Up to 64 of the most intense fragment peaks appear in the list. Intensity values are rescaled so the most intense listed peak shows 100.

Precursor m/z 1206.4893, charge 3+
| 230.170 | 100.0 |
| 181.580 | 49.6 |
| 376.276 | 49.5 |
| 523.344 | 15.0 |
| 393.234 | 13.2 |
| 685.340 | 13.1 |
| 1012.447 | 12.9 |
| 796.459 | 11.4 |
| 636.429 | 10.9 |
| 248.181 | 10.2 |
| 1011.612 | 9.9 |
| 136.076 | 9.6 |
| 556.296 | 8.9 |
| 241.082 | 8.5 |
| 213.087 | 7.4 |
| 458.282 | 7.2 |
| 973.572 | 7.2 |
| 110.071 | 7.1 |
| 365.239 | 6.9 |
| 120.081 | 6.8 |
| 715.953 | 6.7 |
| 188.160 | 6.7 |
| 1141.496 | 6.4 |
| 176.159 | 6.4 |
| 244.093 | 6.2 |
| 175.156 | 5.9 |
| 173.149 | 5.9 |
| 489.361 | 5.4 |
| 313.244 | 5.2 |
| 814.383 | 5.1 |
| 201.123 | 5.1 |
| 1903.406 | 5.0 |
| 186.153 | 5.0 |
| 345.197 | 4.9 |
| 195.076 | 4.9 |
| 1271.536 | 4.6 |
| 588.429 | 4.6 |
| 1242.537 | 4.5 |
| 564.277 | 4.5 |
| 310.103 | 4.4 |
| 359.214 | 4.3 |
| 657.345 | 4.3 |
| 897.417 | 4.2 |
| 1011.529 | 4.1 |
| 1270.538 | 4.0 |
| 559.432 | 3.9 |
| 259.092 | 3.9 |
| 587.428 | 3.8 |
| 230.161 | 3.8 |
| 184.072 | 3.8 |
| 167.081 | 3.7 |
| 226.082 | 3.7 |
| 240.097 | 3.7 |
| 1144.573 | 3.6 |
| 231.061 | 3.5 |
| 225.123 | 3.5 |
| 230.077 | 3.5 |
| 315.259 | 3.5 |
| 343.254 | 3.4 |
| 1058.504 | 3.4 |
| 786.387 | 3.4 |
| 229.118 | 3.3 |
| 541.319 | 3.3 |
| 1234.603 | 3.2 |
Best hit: [+229.1629]-YYEET[+79.9663]DEEES[+79.9663]NNNDIDDEDLC[+57.0215]LFK[+229.1629] (very high)
Modifications: a TMT 6/10/11-plex tag on the N-terminus, phosphorylation on T5, phosphorylation on S10, carbamidomethylation on C21 and a TMT 6/10/11-plex tag on K24
Molecular formula: C141[13C]8H221N31[15N]2O65P2S
Calculated mass: 3616.4407 Da
Bond coverage: 8 of 23
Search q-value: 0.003
Protein match: SNARE protein, putative (PF3D7_0826600, Q8IB99)
Residues: 34-57
Species: Plasmodium falciparum
Observed mass: 3616.446 Da
Annotation: 120.08 (Imm-F); 136.08 (Imm-Y); 230.17 (intact tag); 365.24 (a(1)); 376.28 (y(1)); 393.23 (b(1)); 523.34 (y(2)); 556.30 (b(2)); 636.43 (y(3)); 657.35 (a(3)); 685.34 (b(3)); 786.39 (a(4)); 796.46 (y(4)); 814.38 (b(4)); 897.42 (b(5)-98); 1012.45 (b(6)-98); 1141.50 (b(7)-98); 1270.54 (b(8)-98); 1271.54 (b(8)-98+i)

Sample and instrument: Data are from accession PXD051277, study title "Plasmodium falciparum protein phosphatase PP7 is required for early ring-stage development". The sample is from Plasmodium falciparum 3D7. Sample conditions: strain: 3D7 DiCre PP7-HA:loxP; material: schizonts (saponin-lysed parasite pellet); medium: RPMI 1640 with Albumax II in human erythrocytes; extract: SMOAC phosphopeptide enrichment, basic reversed-phase fractionation; tmt channels: vehicle (DMSO) vs rapamycin-induced PP7 disruption, 5 each; fraction: fraction 4. For digestion, trypsin was used. Fragment spectra were generated by HCD and measured on Orbitrap Eclipse.